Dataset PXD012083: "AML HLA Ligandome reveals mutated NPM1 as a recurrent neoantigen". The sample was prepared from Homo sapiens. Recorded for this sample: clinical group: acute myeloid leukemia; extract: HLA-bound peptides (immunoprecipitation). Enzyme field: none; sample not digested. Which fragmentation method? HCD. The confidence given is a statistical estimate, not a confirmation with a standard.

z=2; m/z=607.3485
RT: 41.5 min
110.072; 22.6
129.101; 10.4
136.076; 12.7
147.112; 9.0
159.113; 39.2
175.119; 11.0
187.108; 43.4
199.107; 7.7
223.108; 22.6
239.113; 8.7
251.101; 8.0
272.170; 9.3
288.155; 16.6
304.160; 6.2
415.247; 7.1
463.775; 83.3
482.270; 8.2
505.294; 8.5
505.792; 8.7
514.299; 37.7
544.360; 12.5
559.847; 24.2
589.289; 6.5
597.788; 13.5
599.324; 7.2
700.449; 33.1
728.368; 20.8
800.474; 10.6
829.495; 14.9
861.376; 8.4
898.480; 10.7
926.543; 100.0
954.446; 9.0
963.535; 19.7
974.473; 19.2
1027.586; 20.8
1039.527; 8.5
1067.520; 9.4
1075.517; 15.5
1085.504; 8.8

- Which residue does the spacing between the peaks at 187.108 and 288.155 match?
  The difference is 101.047, which corresponds to threonine (T), residue mass 101.048.

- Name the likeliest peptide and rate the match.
  SVTPEGVIKQR
Certainty: very strong
Other contenders: none found

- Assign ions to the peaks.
  159.113: a2, 175.119: y1, 187.108: b2, 199.107: internal TP, 288.155: b3, 415.247: y7^2+, 463.775: y8^2+, 505.294: y9-H2O^2+, 505.792: y9-NH3^2+, 514.299: y9^2+, 544.360: y4, 700.449: y6, 829.495: y7, 926.543: y8, 1027.586: y9

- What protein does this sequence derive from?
  Rap guanine nucleotide exchange factor 2 (RAPGEF2, Q9Y4G8), residues 656 to 666 (other genes whose proteins hold it: 1).

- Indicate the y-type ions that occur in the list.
  y1, y4, y6, y7, y8 and y9.

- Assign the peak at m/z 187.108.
  Ion: b2. m/z: 187.108. Corresponds to the first 2 residues (SV), charge 1+.